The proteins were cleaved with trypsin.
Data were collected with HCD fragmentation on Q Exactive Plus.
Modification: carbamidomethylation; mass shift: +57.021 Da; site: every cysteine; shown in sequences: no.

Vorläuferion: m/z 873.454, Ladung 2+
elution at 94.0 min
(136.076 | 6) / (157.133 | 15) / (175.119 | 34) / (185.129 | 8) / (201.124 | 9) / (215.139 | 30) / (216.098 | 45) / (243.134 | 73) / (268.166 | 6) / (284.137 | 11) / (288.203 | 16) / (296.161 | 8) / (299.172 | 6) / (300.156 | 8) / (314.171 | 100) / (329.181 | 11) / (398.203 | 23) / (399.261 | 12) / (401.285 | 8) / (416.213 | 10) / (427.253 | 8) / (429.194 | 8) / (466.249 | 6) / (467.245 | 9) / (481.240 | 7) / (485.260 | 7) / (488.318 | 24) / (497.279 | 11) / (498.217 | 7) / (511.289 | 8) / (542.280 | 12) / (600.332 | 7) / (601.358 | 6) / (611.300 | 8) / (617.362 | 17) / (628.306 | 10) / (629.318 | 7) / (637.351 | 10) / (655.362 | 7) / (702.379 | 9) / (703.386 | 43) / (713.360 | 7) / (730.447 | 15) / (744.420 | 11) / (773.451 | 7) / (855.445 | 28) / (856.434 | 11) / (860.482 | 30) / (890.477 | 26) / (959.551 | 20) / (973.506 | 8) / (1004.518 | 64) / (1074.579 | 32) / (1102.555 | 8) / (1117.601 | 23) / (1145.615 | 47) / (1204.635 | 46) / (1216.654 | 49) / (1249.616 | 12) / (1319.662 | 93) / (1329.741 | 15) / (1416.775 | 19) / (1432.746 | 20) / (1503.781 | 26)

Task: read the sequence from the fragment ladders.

Converting the precursor at m/z 873.454 (2+) to neutral mass gives 1744.893 Da.

Stepping through the y ions from the C-terminus, beginning from water plus a proton (19.018):
y1 175.119: +156.101 = R
y2 288.203: +113.084 = L/I
y3 401.285: +113.082 = L/I
y4 488.318: +87.033 = S
y5 617.362: +129.044 = E
y6 730.447: +113.085 = L/I
y7 890.477: +160.030 = C(+57.02)
y8 1004.518: +114.041 = N
y9 1117.601: +113.083 = L/I
y10 1204.635: +87.034 = S
y11 1319.662: +115.027 = D
y12 1432.746: +113.084 = L/I
y13 1503.781: +71.035 = A
Interval from the last y ion to the full peptide (MH+): 242.12 = a mass that would fit E + L/I, or K + N, or N + Q

b ladder (N-terminus first), start = proton (1.007):
b2 243.134: +242.127 = a mass that would fit E + L/I, or K + N
b3 314.171: +71.037 = A
b4 427.253: +113.082 = L/I
b5 542.280: +115.027 = D
b6 629.318: +87.038 = S
b8 856.434: +227.116 = a mass that would fit L/I + N, or Q + V

What the steps support is <242.127>ALDSLNCLESLLR; they leave the rest open. Leu and Ile weigh the same, so both are written L.

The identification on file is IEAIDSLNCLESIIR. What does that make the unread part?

IE accounts for the 242.127 gap (calc. 242.127).
Calculated mass 1744.903 Da; observed 1744.893 Da.

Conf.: highly likely
Ions assigned: 314.171 [b3]; 1319.662 [y11]; 243.134 [b2]; 1004.518 [y8]; 1204.635 [y10]; 175.119 [y1]; 215.139 [a2]; 1503.781 [y13]; 890.477 [y7]; 488.318 [y4]; 1117.601 [y9]; 1432.746 [y12]; 617.362 [y5]; 288.203 [y2]; 730.447 [y6]; 157.133 [int(AI-CO)]; 399.261 [a4]; 542.280 [b5]; 856.434 [b8]; 201.124 [int(SL)]; 427.253 [b4]; 611.300 [b6-H2O]; 401.285 [y3]; 185.129 [int(AI)]; 296.161 [b3-H2O]; 300.156 [int(AID)]; 629.318 [b6]; 600.332 [y5-NH3]
Likely also present: TNLSLAADVSTAAELLR/2 at m/z 872.98, with 216.098 [b2]; 329.181 [b3]; 416.213 [b4]; 773.451 [y7]; 860.482 [y8]; 959.551 [y9]; 1074.579 [y10]; 1145.615 [y11]; 1216.654 [y12]; 1329.741 [y13]; 1416.775 [y14]